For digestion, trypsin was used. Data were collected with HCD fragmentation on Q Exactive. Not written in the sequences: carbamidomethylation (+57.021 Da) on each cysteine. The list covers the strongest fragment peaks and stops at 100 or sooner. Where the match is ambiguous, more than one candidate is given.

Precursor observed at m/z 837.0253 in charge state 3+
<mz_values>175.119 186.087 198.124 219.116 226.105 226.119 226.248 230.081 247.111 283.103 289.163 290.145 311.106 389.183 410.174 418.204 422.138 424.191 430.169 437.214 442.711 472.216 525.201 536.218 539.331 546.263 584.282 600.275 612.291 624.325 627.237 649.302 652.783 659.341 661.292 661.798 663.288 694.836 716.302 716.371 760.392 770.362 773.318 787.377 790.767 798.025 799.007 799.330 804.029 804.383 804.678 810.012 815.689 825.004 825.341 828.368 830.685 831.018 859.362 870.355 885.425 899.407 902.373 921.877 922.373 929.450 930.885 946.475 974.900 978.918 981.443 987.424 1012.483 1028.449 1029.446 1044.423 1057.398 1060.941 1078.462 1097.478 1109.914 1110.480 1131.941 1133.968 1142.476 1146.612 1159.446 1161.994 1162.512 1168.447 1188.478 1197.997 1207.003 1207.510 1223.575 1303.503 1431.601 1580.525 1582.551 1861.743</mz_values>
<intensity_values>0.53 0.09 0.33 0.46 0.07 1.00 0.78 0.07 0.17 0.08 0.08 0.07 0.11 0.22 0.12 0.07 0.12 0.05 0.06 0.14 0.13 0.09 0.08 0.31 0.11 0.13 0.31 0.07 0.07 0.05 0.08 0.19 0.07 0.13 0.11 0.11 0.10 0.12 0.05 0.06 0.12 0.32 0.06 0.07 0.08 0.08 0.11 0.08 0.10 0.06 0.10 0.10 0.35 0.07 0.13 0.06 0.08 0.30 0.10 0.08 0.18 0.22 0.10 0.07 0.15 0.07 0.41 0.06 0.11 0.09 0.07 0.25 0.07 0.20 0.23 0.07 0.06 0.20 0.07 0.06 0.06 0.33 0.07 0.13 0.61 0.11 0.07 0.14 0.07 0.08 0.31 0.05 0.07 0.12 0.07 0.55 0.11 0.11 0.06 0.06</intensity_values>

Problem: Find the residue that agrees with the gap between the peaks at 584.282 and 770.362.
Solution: A difference of 186.080 is observed; it matches tryptophan (W), residue mass 186.079.

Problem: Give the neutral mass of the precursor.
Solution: Subtract 1.00728 from the m/z and multiply the result by 3: 2508.054 Da.

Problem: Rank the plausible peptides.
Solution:
1. PQYM(+15.99)IGSGNNKDCEEWFFDR - 99%

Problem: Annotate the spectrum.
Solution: y1 175.119; a2 198.124; b2 226.119; y2 290.145; int. YM(+15.99) 311.106; b3 389.183; int. FFD 410.174; int. YM(+15.99)I 424.191; y3 437.214; b4-CH4SO 472.216; b4 536.218; y4 584.282; b5 649.302; b12-NH3 2+ 652.783; b12 2+ 661.292; b12 2+ isotope 661.798; y10 2+ 716.302; y5 770.362; y11 2+ 773.318; p-CH4SO 3+ 815.689; p-H2O 3+ 831.018; b15 2+ 870.355; y6 899.407; y14 2+ 902.373; y15-H2O 2+ 921.877; y15-NH3 2+ 922.373; y15 2+ 930.885; y16-NH3 2+ 978.918; y16 2+ 987.424; y7 1028.449; y7 isotope 1029.446; y17 2+ 1060.941; b10 1078.462; y18-CH4SO 2+ 1110.480; y18-NH3 2+ 1133.968; y18 2+ 1142.476; y8 1188.478; y19-NH3 2+ 1197.997; y9 1303.503; y10 1431.601

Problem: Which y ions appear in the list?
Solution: y1, y2, y3, y4, y5, y6, y7, y8, y9, y10, y11, y14, y15, y16, y17 and y18.

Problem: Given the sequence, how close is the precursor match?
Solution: The calculated value is m/z 837.0231, and the resulting error is +2.6 ppm.

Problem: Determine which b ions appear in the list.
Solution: b2, b3, b4, b5, b10, b12 and b15.

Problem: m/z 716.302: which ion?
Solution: m/z 716.302 is labelled y10 2+, which refers to the last 10 residues (KDCEEWFFDR), charge 2+.